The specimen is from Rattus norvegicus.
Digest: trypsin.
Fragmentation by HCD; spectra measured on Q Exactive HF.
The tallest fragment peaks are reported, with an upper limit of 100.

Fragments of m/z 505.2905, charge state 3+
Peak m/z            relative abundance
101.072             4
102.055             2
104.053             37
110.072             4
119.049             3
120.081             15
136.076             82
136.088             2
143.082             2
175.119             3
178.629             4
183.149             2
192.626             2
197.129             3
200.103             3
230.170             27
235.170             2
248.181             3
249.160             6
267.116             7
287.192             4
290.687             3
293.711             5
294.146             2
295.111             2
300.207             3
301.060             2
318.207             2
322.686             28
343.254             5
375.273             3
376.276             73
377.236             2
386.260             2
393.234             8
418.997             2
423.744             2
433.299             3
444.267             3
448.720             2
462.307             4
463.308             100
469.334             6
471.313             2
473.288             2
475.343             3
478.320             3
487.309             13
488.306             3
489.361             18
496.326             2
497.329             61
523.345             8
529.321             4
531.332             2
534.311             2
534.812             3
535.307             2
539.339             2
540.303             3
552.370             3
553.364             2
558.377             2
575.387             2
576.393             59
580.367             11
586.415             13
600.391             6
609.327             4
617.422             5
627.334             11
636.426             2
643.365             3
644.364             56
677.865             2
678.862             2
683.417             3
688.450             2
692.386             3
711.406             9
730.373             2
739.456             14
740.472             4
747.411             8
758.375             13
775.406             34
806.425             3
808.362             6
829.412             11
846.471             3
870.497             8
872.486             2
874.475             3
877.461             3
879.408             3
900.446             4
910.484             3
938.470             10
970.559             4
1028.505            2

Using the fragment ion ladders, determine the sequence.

A precursor at m/z 505.2905 with charge 3+ means a neutral mass of 1512.850 Da.

Beginning at water plus a proton (19.018), read the y ions from the C-terminus:
y1 376.276: +357.258 = K(+229.16)
y2 463.308: +87.032 = S
y3 576.393: +113.085 = L/I
y4 739.456: +163.063 = Y
y5 870.497: +131.041 = M
MH+ minus the last y ion: 643.36 = unidentified residues

Series: b; read from: N-terminus; start: a proton (1.007):
b1 287.192: +286.185 = G with the terminal +229.16
b3 497.329: +210.137 = a gap that fits L/I + P (order open)
b4 644.364: +147.035 = M(+15.99)
b5 775.406: +131.042 = M
b6 938.470: +163.064 = Y
From: last b ion; to: whole peptide (MH+ - H2O); difference: 557.38 = unidentified residues

These singly charged ions give only part of the sequence: [TMT6plex]-G[210.137]M[Oxidation]MYLSK[TMT6plex]. I and L are not distinguished.

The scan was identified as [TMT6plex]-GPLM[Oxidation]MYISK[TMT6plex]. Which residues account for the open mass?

PL weighs 210.137, for the gap of 210.137.
Its calculated mass is 1512.845 Da, and the precursor gives 1512.850.

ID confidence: 0.99
Fragment matches:
  463.31 y2
  136.08 imm Y
  376.28 y1
  497.33 b3
  576.39 y3
  644.36 b4
  104.05 imm M
  775.41 b5
  230.17 intact tag
  739.46 y4
  580.37 b4-CH4SO
  938.47 b6
  711.41 b5-CH4SO
  870.50 y5
  747.41 a5
  267.12 int(MY-CO)
  469.33 a3
  287.19 b1
  874.48 b6-CH4SO
  295.11 int(MY)
  558.38 y3-H2O